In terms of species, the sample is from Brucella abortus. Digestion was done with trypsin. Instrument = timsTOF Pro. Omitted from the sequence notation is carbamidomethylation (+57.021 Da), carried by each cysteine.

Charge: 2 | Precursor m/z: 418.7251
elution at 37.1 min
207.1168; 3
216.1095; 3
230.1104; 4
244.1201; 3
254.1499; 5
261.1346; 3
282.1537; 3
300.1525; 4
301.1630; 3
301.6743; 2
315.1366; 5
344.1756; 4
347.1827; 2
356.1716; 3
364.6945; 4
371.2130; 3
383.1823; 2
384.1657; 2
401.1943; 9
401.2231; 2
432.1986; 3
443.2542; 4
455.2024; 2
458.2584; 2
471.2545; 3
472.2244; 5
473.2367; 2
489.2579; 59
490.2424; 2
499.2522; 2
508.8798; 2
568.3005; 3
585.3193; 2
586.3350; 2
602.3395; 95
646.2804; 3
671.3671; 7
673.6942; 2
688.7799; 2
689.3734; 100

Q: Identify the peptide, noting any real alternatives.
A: FSLAGWR
Estimated probability: 95%

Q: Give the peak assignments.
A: a_2 (207.1168); y_5^2 (301.6743); y_2-NH3 (344.1756); y_3-NH3 (401.1943); b_4-H2O (401.2231); y_4-NH3 (472.2244); y_4 (489.2579); y_5-NH3 (585.3193); y_5 (602.3395); y_6-H2O (671.3671); y_6 (689.3734)